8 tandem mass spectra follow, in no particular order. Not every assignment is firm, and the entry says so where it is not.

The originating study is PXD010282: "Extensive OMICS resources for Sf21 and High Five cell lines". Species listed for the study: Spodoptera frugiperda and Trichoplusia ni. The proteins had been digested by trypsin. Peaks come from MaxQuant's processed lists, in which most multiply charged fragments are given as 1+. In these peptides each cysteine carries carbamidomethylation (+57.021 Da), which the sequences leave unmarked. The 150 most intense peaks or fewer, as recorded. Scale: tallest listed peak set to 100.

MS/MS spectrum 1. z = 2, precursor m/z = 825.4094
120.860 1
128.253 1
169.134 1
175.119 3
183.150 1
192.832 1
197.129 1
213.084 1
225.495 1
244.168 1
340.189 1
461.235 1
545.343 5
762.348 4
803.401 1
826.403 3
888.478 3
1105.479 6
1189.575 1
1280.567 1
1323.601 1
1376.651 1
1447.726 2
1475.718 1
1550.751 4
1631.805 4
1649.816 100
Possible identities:
  VPIEWDEVDVTAVR, carrying a sodium ion in place of a proton (+21.982 Da) at an undetermined site 0.40
Peak labels:
169.13 → a_2
175.12 → y_1
197.13 → b_2
461.24 → b_4
545.34 → y_5
762.35 → b_6
888.48 → y_8
1105.48 → b_9
1189.58 → y_10
1323.60 → y_11-NH3
1376.65 → b_12
1475.72 → b_13
1550.75 → y_13
1649.82 → precursor

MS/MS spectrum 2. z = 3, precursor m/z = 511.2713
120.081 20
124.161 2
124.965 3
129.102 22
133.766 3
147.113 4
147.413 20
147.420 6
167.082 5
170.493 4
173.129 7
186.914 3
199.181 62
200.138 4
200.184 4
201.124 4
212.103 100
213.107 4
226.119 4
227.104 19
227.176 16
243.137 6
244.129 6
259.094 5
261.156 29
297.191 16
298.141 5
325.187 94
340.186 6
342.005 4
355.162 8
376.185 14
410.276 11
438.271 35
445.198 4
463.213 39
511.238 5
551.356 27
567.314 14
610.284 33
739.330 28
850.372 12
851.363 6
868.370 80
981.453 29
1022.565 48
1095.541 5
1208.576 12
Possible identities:
  IIPNIIEEFSN[Deamidated]NK 0.98
Peak labels:
120.08 → immonium F
129.10 → y_1-H2O
147.11 → y_1
199.18 → a_2
200.18 → a_2 isotope
212.10 → PN internal
213.11 → PN internal isotope
227.18 → b_2
244.13 → y_2-NH3
259.09 → EE internal
261.16 → y_2
325.19 → IPN internal
376.19 → y_3
410.28 → a_4
438.27 → b_4
463.21 → y_4
551.36 → b_5
567.31 → PNIIE internal
610.28 → y_5
739.33 → y_6
868.37 → y_7
981.45 → y_8
1208.58 → y_10

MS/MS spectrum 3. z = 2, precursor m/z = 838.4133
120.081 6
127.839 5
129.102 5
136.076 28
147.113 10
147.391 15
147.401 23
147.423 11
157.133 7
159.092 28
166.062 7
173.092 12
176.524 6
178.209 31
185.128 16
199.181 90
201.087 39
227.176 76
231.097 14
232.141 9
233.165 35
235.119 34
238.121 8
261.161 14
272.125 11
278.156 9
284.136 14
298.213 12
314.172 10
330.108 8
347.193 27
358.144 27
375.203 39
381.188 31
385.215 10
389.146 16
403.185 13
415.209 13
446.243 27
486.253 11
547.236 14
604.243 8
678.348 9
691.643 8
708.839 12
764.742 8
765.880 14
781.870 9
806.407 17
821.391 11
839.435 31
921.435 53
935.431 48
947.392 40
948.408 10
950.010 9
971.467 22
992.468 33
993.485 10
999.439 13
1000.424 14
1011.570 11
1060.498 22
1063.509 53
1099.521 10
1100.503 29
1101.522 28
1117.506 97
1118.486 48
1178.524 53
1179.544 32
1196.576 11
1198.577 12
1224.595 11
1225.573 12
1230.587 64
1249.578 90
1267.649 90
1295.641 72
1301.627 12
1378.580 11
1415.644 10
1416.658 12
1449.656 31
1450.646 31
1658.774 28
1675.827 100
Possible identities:
  LLAEADAADQW[Dioxidation]IAEK 0.85
Peak labels:
129.10 → y_1-H2O
147.11 → y_1
159.09 → immonium W
199.18 → a_2
227.18 → b_2
272.13 → AEA internal
298.21 → b_3
314.17 → LAE internal
347.19 → y_3
678.35 → y_5
781.87 → y_14^2
806.41 → y_6
921.44 → y_7
992.47 → y_8
1063.51 → y_9
1178.52 → y_10
1249.58 → y_11
1449.66 → y_13
1675.83 → precursor

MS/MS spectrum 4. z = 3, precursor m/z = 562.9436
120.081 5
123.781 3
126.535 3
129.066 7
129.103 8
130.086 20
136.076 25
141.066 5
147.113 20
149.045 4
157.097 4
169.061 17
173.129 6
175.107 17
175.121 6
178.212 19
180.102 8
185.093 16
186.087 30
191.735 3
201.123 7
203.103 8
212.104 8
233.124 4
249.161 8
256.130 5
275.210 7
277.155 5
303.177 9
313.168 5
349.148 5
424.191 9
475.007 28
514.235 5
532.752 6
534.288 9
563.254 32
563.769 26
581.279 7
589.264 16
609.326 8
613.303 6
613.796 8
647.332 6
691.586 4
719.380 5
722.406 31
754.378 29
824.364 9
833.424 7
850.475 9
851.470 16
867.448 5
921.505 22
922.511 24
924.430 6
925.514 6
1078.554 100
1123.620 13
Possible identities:
  GQYLM[Oxidation]PNIGYGSN[Deamidated]KK 0.95
Peak labels:
129.10 → y_1-H2O
130.09 → y_1-NH3
136.08 → immonium Y
147.11 → y_1
169.06 → b_2-NH3
186.09 → b_2
275.21 → y_2
349.15 → b_3
424.19 → YLM[Oxidation] internal
534.29 → y_5
613.30 → y_11^2
754.38 → y_7
867.45 → y_8
1078.55 → y_10

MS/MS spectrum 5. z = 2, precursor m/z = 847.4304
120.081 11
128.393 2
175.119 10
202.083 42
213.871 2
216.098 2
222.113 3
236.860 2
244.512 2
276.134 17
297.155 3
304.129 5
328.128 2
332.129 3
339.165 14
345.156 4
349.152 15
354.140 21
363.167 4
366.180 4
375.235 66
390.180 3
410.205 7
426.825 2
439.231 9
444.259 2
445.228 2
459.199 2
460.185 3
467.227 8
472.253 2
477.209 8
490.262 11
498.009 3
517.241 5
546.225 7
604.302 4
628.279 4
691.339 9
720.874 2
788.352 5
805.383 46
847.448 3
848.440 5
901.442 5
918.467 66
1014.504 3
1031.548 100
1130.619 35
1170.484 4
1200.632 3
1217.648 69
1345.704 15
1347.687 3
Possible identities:
  SNFQSVIINSNN[Deamidated]SLR 0.98
Peak labels:
120.08 → immonium F
175.12 → y_1
202.08 → b_2
216.10 → QS internal
276.13 → FQ internal
332.13 → b_3-NH3
345.16 → FQS-H2O internal
349.15 → b_3
363.17 → FQS internal
375.24 → y_3
390.18 → NFQ internal
459.20 → b_4-H2O
460.19 → b_4-NH3
472.25 → y_4-H2O
477.21 → b_4
490.26 → y_4
546.23 → b_5-H2O
604.30 → y_5
691.34 → y_6
788.35 → y_7-NH3
805.38 → y_7
901.44 → y_8-NH3
918.47 → y_8
1031.55 → y_9
1130.62 → y_10
1200.63 → y_11-NH3
1217.65 → y_11
1345.70 → y_12

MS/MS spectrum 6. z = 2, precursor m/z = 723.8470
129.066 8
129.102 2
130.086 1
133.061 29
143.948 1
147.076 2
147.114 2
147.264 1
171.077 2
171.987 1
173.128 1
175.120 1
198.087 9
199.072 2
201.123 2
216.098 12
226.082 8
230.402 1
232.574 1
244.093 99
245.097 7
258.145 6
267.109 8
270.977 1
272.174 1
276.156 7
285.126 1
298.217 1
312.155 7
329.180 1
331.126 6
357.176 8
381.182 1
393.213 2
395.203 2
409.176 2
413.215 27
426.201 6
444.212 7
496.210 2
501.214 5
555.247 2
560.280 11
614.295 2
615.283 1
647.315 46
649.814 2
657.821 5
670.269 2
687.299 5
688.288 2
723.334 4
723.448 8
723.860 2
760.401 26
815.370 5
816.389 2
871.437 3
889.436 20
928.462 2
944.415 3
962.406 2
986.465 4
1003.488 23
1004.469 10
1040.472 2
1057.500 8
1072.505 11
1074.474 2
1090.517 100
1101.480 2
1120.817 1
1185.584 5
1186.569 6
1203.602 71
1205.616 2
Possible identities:
  N[Deamidated]QLSNEISFHEK 0.95
  NQ[Deamidated]LSNEISFHEK 0.05
The peaks do not settle the modification site.
Peak labels, taking the likeliest candidate:
129.10 → y_1-H2O
130.09 → y_1-NH3
147.11 → y_1
173.13 → LS-CO internal
201.12 → LS internal
216.10 → a_2
226.08 → b_2-H2O
244.09 → b_2
245.10 → b_2 isotope
258.15 → y_2-H2O
267.11 → HE internal
276.16 → y_2
329.18 → a_3
331.13 → SNE internal
357.18 → b_3
395.20 → y_3-H2O
413.22 → y_3
426.20 → b_4-H2O
444.21 → b_4
501.21 → SFHE internal
560.28 → y_4
647.32 → y_5
657.82 → y_11-NH3^2
670.27 → b_6-NH3
687.30 → b_6
760.40 → y_6
871.44 → y_7-H2O
889.44 → y_7
986.47 → y_8-NH3
1003.49 → y_8
1072.51 → y_9-H2O
1090.52 → y_9
1185.58 → y_10-H2O
1186.57 → y_10-NH3
1203.60 → y_10

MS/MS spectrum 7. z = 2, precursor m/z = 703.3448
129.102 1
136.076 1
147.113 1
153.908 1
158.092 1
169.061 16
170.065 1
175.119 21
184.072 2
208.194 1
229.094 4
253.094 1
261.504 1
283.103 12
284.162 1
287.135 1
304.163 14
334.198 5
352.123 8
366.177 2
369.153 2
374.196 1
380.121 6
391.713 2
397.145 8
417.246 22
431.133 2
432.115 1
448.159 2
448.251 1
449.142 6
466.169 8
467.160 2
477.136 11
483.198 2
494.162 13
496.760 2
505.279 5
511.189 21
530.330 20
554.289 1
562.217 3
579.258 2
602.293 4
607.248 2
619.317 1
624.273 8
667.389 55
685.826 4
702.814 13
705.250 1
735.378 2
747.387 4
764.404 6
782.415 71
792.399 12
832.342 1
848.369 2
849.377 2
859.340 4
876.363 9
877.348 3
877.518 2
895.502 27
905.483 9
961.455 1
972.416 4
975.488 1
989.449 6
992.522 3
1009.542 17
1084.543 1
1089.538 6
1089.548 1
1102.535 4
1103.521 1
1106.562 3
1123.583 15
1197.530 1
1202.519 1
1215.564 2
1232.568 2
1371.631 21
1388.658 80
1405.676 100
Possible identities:
  AN[Ammonia-loss]NNNIDHLLER 0.75
Peak labels:
158.09 → y_1-NH3
169.06 → b_2
170.07 → b_2 isotope
175.12 → y_1
229.09 → NN internal
253.09 → DH internal
283.10 → b_3
287.14 → y_2-NH3
304.16 → y_2
366.18 → IDH internal
369.15 → a_4
380.12 → b_4-NH3
391.71 → y_6^2
397.15 → b_4
417.25 → y_3
448.25 → y_7^2
483.20 → a_5
494.16 → b_5-NH3
496.76 → y_8-NH3^2
505.28 → y_8^2
511.19 → b_5
530.33 → y_4
607.25 → b_6-NH3
619.32 → y_10^2
624.27 → b_6
667.39 → y_5
764.40 → y_6-H2O
782.42 → y_6
848.37 → a_8
859.34 → b_8-NH3
876.36 → b_8
895.50 → y_7
961.46 → a_9
972.42 → b_9-NH3
989.45 → b_9
992.52 → y_8-NH3
1009.54 → y_8
1102.54 → b_10
1106.56 → y_9-NH3
1123.58 → y_9
1405.68 → precursor

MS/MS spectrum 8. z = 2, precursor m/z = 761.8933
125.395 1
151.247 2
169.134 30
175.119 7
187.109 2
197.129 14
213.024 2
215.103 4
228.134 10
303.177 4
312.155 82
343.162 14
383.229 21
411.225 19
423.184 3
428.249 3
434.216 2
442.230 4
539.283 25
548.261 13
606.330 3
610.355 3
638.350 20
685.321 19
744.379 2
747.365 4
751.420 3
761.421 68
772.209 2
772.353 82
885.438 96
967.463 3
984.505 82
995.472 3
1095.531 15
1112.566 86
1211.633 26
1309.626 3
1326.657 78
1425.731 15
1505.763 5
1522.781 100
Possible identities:
  PVDVQVISHNMQR 0.99
Peak labels:
169.13 → a_2
175.12 → y_1
187.11 → VD-CO internal
197.13 → b_2
215.10 → VD internal
228.13 → VQ internal
303.18 → y_2
312.16 → b_3
343.16 → DVQ internal
383.23 → a_4
411.23 → b_4
428.25 → QVIS internal
434.22 → y_3
442.23 → VDVQ internal
539.28 → b_5
548.26 → y_4
610.36 → a_6
638.35 → b_6
685.32 → y_5
772.35 → y_6
885.44 → y_7
984.51 → y_8
1095.53 → y_9-NH3
1112.57 → y_9
1211.63 → y_10
1309.63 → y_11-NH3
1326.66 → y_11
1425.73 → y_12
1522.78 → precursor